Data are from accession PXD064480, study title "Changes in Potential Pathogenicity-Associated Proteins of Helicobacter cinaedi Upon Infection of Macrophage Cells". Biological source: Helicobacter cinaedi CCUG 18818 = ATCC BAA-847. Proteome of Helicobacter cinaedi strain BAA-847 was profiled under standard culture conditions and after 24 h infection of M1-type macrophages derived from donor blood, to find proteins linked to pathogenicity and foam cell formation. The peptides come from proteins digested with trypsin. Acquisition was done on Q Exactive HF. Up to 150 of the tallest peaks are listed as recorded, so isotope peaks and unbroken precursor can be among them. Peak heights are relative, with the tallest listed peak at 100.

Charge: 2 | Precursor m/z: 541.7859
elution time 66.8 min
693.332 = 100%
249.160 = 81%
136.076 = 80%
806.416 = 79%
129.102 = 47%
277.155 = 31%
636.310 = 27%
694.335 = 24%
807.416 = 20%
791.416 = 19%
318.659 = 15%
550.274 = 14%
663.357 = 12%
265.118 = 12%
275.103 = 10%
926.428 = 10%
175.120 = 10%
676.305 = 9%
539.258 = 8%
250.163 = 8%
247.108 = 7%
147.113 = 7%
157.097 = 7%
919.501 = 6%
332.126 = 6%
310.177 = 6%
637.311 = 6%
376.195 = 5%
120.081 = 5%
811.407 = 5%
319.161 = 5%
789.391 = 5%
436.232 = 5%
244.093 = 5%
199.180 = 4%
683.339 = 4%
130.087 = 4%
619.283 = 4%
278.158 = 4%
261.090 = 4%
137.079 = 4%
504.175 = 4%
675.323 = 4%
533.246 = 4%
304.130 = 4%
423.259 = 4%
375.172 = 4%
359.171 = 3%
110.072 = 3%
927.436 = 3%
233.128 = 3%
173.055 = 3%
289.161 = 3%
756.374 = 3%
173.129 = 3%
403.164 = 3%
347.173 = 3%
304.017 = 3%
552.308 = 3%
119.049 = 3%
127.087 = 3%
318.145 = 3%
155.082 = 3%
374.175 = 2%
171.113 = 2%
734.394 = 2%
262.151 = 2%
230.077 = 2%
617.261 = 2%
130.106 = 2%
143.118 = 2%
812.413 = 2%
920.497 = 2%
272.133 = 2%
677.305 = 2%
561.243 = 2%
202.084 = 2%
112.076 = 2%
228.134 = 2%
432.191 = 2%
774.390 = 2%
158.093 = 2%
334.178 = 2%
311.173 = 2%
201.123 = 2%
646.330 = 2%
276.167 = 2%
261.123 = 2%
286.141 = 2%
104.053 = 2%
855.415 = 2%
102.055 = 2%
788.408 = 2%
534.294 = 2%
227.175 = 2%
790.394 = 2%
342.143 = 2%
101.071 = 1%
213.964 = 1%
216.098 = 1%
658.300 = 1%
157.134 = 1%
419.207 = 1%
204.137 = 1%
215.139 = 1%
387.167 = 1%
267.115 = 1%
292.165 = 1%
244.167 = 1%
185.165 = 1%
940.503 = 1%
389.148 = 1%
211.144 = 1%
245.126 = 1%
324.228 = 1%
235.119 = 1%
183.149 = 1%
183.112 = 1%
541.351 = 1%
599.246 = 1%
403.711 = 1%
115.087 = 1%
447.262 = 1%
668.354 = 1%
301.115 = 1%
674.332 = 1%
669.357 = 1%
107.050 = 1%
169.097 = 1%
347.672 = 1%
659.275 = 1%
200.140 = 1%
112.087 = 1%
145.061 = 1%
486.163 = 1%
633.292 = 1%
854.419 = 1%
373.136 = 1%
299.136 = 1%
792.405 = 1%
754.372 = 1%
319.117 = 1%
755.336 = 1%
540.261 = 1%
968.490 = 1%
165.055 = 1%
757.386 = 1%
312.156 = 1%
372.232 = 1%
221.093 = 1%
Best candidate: YLIGPYNSR (confidence 99%)
Modifications: none; Chemical formula: C50H75N13O14; Explained intensity: 64%; Cleavages seen: 8 of 8
Fragment assignments: y6 693.332 | a2 249.160 | imm Y 136.076 | y7 806.416 | b2 277.155 | y5 636.310 | y6+i 694.335 | y7+i 807.416 | y5^2 318.659 | y1 175.120 | y6-NH3 676.305 | y4 539.258 | a2+i 250.163 | y8 919.501 | y5+i 637.311 | y3 376.195 | y5^2+i 319.161 | y7-NH3 789.391 | LI-CO internal 199.180 | y5-NH3 619.283 | b2+i 278.158 | imm Y+i 137.079 | y6-H2O 675.323 | y3-NH3 359.171 | PY-CO internal 233.128 | y6^2 347.173 | GP-CO internal 127.087 | GPY internal 318.145 | GP internal 155.082 | IG internal 171.113 | y2 262.151 | IG-CO internal 143.118 | y8+i 920.497 | y6-NH3+i 677.305 | NS internal 202.084 | GPYN internal 432.191 | y1-NH3 158.093 | PY internal 261.123 | y7-H2O 788.408 | LI internal 227.175 | y7-NH3+i 790.394 | y2-NH3 245.126 | y7^2 403.711 | b4 447.262 | y6^2+i 347.672 | imm R-NH3 112.087 | y4+i 540.261 | b3-H2O 372.232
Another precursor seems to contribute: EYGALNFNR [z=2] - y2 289.161 | y3 436.232 | y4 550.274 | y5 663.357 | y6 734.394 | y7 791.416